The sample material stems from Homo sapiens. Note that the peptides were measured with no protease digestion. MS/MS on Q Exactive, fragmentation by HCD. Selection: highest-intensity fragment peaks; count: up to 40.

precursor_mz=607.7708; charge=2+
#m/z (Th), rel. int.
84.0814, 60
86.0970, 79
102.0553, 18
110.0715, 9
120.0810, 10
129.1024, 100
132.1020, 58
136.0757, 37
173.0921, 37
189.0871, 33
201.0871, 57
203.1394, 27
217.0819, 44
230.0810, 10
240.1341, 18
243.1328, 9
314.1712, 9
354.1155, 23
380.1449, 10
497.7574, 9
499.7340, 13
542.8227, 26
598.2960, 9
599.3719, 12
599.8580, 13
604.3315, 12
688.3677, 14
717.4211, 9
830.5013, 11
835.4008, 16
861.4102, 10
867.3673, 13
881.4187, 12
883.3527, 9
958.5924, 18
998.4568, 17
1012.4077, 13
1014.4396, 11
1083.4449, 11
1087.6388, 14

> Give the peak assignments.
132.1020 -> y1 +L, 203.1394 -> y2 +A, 688.3677 -> y6, 835.4008 -> y7 +M[Oxidation], 998.4568 -> y8 +Y, 499.7340 -> y8++, 217.0819 -> b2 +SE, 380.1449 -> b3 +Y, 883.3527 -> b7, 1012.4077 -> b8 +E, 1083.4449 -> b9 +A, 314.1712 -> y3-H2O, 189.0871 -> a2, 173.0921 -> internal EA-CO, 201.0871 -> internal EA, 84.0814 -> imm(K-NH3), 86.0970 -> imm(L/I), 102.0553 -> imm(E), 136.0757 -> imm(Y)

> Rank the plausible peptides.
SEYM[Oxidation]NNKEAL (confidence 99%)
Probably mixed in: KEKLLKGESAL (2+), giving 604.3315 -> y6, 830.5013 -> y8, 958.5924 -> y9, 1087.6388 -> y10